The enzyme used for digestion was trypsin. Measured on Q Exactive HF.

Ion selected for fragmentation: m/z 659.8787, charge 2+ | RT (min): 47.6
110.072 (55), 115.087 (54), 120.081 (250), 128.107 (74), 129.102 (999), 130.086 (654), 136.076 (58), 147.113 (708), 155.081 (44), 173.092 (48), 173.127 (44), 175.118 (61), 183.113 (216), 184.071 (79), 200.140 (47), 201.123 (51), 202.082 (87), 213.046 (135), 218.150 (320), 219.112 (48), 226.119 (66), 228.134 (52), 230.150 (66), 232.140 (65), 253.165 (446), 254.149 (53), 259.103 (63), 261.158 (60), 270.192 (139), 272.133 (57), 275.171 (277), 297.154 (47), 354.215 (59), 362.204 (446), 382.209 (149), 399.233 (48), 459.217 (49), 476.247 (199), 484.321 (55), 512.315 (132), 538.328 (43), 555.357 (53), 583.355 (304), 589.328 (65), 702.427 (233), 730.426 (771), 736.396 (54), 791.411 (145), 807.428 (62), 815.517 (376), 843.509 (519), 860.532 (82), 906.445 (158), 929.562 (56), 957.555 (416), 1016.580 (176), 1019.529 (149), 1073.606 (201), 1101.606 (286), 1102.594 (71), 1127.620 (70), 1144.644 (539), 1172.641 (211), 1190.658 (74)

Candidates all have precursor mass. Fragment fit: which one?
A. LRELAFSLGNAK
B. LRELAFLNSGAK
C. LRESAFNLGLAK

B, that is, LRELAFLNSGAK.

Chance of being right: 99%
Marked peaks: {"y1": 147.113, "y2": 218.150, "y3": 275.171, "y4": 362.204, "y5": 476.247, "y6": 589.328, "y7": 736.396, "y8": 807.428, "b2": 270.192, "b3": 399.233, "b4": 512.315, "b5": 583.355, "b6": 730.426, "b7": 843.509, "b8": 957.555, "b10": 1101.606, "b11": 1172.641, "y1-H2O": 129.102, "y1-NH3": 130.086, "y2-H2O": 200.140, "y2-NH3": 201.123, "y5-NH3": 459.217, "b2-NH3": 253.165, "b3-NH3": 382.209, "a4": 484.321, "a5": 555.357, "a6": 702.427, "a7": 815.517, "a8": 929.562, "a10": 1073.606, "a11": 1144.644, "NS-H2O internal": 184.071, "NS internal": 202.082, "AF internal": 219.112, "LN internal": 228.134, "NSG internal": 259.103, "FL internal": 261.158, "imm(F)": 120.081}